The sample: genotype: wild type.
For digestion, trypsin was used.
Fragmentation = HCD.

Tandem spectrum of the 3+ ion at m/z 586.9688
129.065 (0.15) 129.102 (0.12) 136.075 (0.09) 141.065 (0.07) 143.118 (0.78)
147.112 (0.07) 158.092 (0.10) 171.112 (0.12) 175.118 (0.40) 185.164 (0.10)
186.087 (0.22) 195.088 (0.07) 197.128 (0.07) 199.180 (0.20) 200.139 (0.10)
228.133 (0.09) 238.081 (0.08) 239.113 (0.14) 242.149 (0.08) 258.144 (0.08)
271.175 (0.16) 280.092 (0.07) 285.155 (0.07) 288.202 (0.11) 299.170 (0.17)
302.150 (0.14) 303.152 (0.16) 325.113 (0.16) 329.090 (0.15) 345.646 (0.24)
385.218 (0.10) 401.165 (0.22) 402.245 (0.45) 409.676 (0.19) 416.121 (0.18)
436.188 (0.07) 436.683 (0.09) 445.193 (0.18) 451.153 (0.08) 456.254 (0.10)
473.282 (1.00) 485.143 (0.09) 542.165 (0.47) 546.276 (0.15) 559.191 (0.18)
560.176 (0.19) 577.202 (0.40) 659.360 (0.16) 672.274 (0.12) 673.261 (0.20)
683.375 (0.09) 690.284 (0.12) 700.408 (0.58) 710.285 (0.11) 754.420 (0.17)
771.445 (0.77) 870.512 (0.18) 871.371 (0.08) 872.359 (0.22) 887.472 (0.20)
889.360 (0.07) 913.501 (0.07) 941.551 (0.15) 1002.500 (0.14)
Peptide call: [Carbamidomethyl]-QC[Carbamidomethyl]SSGLQAVANIAGGIR (confidence 85%)
Mods: carbamidomethylation on the N-terminus and carbamidomethylation on C2; Elemental formula: C71H123N25O25S; Monoisotopic mass: 1757.8843 Da; Precursor mass error: +0.2 ppm; Explained intensity: 66%; Bond coverage: 11 of 16; Residues the ladder does not order: C2-G5, N11-I12
What each peak is:
129.065,AG internal
143.118,GL-CO internal
158.092,a(1)
171.112,GL internal
175.118,y(1)
186.087,b(1)
200.139,NI-CO internal
228.133,NI internal
242.149,LQ internal
258.144,SGL internal
271.175,y(2)-NH3
285.155,VAN internal
288.202,y(2)
299.170,GLQ internal
329.090,b(2)-NH3
385.218,y(4)-NH3
402.245,y(4)
416.121,b(3)-NH3
456.254,y(5)-NH3
473.282,y(5)
559.191,b(5)-H2O
560.176,b(5)-NH3
577.202,b(5)
672.274,b(6)-H2O
673.261,b(6)-NH3
683.375,y(7)-NH3
690.284,b(6)
700.408,y(7)
754.420,y(8)-NH3
771.445,y(8)
870.512,y(9)
871.371,b(8)-H2O
872.359,b(8)-NH3
941.551,y(10)